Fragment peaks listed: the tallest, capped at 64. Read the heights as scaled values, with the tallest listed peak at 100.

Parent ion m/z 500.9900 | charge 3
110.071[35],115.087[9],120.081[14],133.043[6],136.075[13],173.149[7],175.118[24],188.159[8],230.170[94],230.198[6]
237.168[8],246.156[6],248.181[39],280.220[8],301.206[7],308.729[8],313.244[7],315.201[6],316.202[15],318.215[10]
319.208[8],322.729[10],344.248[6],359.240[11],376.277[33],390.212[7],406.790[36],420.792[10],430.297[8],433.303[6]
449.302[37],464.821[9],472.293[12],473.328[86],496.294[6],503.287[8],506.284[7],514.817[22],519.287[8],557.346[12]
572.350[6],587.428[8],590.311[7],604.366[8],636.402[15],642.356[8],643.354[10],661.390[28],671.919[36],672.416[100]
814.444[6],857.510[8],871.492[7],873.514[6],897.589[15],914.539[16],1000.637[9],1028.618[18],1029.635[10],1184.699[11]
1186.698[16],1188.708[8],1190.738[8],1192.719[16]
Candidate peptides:
1. (+229.16)-K(+229.16)GPVGMPK(+229.16) (0.99)
Measured neutral mass: 1499.948 Da
Ions assigned: y1 (376.277) | y2 (473.328) | y2^2 (237.168) | y3 (604.366) | y4 (661.390) | y6 (857.510) | y7 (914.539) | b1 (587.428) | b2^2 (322.729) | b4^2 (420.792) | b5 (897.589) | b5^2 (449.302) | b6 (1028.618) | b6^2 (514.817) | a6 (1000.637) | whole tag (230.170)

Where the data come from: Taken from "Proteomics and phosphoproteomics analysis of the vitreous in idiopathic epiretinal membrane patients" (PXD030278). In terms of species, the sample is from Homo sapiens. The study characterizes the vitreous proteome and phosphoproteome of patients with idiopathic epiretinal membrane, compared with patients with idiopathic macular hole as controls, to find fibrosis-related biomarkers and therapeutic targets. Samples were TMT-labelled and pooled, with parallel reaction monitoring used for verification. For digestion, trypsin was used. Fragmentation by HCD; spectra measured on Orbitrap Exploris 480.